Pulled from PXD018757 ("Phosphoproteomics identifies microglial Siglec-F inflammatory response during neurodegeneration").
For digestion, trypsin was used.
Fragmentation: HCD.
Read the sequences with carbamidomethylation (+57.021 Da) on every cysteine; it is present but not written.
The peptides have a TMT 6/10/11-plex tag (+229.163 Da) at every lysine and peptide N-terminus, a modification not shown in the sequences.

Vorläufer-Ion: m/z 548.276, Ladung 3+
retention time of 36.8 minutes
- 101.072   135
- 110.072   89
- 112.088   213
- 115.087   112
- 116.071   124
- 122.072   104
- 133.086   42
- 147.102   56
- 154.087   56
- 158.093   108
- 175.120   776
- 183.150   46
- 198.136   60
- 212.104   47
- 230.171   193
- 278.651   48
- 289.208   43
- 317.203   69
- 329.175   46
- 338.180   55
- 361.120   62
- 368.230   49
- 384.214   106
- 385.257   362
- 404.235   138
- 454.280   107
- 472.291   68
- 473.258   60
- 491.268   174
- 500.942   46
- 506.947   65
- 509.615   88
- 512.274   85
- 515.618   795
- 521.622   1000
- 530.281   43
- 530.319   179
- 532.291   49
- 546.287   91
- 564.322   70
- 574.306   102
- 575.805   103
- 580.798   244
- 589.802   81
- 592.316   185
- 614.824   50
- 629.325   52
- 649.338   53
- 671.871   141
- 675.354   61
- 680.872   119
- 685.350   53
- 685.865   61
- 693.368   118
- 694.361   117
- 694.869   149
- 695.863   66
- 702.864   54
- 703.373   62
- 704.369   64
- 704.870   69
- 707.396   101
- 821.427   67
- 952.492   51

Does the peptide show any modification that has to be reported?
Yes, report phosphorylation on S9.

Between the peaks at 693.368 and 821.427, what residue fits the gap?
The observed gap, 128.059, agrees with the residue mass of glutamine (Q), 128.059.

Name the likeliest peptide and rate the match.
SSSTTQNRS[Phospho]PLR (0.99)

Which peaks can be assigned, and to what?
- precursor-H3PO4+++, 515.62
- y1+, 175.12
- y3+, 385.26
- b9-H3PO4++, 580.80
- imm(R-NH3), 112.09
- intact tag, 230.17
- b4+, 592.32
- b3+, 491.27
- b2+, 404.24
- imm(Q), 101.07
- b5+, 693.37
- y1-NH3+, 158.09
- y4-H3PO4+, 454.28
- b4-H2O+, 574.31
- b8++, 546.29
- a4+, 564.32
- b1+, 317.20
- b6+, 821.43
- b5-H2O+, 675.35
- b11-H3PO4++, 685.87
- b3-H2O+, 473.26
- b10-H3PO4++, 629.33
- y11-H3PO4++, 614.82
- y3-NH3+, 368.23
- a1+, 289.21

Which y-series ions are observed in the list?
y1 and y3.

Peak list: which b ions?
b1, b2, b3, b4, b5, b6 and b8.

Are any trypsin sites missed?
The enzyme failed to cut after R8, giving a count of 1.